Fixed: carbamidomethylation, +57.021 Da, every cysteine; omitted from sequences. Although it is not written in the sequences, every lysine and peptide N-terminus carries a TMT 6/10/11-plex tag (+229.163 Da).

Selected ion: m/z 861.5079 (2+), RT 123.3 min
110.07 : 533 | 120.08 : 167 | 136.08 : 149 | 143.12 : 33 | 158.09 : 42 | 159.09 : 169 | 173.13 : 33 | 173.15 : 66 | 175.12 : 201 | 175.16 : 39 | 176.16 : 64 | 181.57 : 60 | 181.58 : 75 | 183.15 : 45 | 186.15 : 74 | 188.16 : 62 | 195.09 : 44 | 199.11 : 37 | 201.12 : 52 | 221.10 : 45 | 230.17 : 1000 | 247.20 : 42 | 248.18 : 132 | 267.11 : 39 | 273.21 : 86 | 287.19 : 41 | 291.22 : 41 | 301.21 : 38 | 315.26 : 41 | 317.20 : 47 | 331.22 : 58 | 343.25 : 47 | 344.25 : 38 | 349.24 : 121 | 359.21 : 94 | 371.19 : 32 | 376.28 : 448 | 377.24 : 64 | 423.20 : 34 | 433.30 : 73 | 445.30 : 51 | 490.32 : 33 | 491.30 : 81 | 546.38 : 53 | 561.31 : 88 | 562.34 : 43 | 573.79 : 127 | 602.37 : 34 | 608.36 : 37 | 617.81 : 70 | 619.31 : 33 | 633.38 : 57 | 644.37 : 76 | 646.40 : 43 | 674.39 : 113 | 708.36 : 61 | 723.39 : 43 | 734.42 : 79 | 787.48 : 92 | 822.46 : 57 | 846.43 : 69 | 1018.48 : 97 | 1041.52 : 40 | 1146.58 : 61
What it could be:
- ETTIIITVMDK, 0.98
Modifications: only the fixed ones | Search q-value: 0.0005 | Protein: Synaptotagmin-7 (Syt7, Q9R0N7) | Position in protein: 348-358 | Species: Mus musculus | Neutral mass: 1721.001 Da | Order not shown by the fragments: T7-M9
Interpreted peaks: 376.28 -> y1, 491.30 -> y2, 822.46 -> y5, 359.21 -> b1, 561.31 -> b3, 674.39 -> b4, 787.48 -> b5, 331.22 -> a1, 646.40 -> a4, 230.17 -> intact tag

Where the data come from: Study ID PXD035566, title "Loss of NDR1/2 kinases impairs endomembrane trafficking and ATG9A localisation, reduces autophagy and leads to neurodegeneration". Sample organism: Mus musculus. Conditions of this sample: strain: C57BL/6J background; material: hippocampus; time: postnatal day 20; extract: total proteome (phospho-enrichment flow-through), high-pH reversed-phase fraction; tmt mix: 5 control and 5 Ndr1/2 double knockout hippocampi; fraction: high-pH fraction 4. The digest was prepared with trypsin. Acquisition: HCD on Orbitrap Eclipse.